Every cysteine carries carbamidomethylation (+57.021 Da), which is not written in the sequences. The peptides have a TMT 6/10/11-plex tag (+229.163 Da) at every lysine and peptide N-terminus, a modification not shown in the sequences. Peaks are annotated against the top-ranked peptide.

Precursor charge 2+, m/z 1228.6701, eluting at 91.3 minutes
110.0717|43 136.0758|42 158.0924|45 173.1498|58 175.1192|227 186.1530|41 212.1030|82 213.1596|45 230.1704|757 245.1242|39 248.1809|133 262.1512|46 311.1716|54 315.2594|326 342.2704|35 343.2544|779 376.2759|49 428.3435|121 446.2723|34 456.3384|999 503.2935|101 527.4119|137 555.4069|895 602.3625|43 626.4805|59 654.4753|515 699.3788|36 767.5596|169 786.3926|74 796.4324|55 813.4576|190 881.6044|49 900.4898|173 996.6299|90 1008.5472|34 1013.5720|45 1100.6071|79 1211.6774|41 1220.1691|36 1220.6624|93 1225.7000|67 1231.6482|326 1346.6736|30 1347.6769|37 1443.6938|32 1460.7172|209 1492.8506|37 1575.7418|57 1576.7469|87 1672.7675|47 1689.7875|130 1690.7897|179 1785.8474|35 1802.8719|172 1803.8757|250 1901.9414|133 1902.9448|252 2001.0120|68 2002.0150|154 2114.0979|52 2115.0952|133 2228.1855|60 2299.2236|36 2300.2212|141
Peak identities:
| m/z | ion |
|---|---|
| 158.0924 | y1-NH3 |
| 175.1192 | y1 |
| 212.1030 | internal PN |
| 213.1596 | internal LV |
| 230.1704 | whole tag |
| 245.1242 | y2-NH3 |
| 262.1512 | y2 |
| 311.1716 | internal PNV |
| 315.2594 | a1 |
| 343.2544 | b1 |
| 428.3435 | a2 |
| 446.2723 | y4 |
| 456.3384 | b2 |
| 503.2935 | y5 |
| 527.4119 | a3 |
| 555.4069 | b3 |
| 602.3625 | y6 |
| 626.4805 | a4 |
| 654.4753 | b4 |
| 699.3788 | y7-NH3 |
| 767.5596 | b5 |
| 796.4324 | y8-NH3 |
| 813.4576 | y8 |
| 881.6044 | b6 |
| 900.4898 | y9 |
| 996.6299 | b7 |
| 1013.5720 | y10 |
| 1100.6071 | y11 |
| 1220.1691 | precursor-NH3 2+ |
| 1220.6624 | precursor-NH3 2+ isotope |
| 1225.7000 | b9 |
| 1231.6482 | y12 |
| 1346.6736 | y13 |
| 1347.6769 | y13 isotope |
| 1443.6938 | y14-NH3 |
| 1460.7172 | y14 |
| 1575.7418 | y15 |
| 1576.7469 | y15 isotope |
| 1672.7675 | y16-NH3 |
| 1689.7875 | y16 |
| 1690.7897 | y16 isotope |
| 1785.8474 | y17-NH3 |
| 1802.8719 | y17 |
| 1803.8757 | y17 isotope |
| 1901.9414 | y18 |
| 1902.9448 | y18 isotope |
| 2001.0120 | y19 |
| 2002.0150 | y19 isotope |
| 2114.0979 | y20 |
Candidate: LLVVLNDNDMSISPNVGALSR
Assignment confidence: 99%
Next best: none found
Modified residues: only the fixed ones; Formula: C103[13C]4H183N28[15N]O34S; Calculated monoisotopic mass: 2455.3307 Da; Mass error: -2.1 ppm; Share of listed intensity explained: 90%; Observed mass: 2455.326 Da; Order not fixed by the main ion series: P14-N15, A18-L19

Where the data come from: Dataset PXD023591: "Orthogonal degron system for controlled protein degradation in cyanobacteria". The sample is from Synechococcus elongatus PCC 7942 = FACHB-805. Recorded for this sample: strain: PCC 7942; method: TMT labelling, nanoLC-MS/MS Q Exactive HF-X, HCD DDA; mixed conditions: uninduced, 2 h induced, 4 h induced degron system (3 replicates each). The protein sample was treated with trypsin for digestion.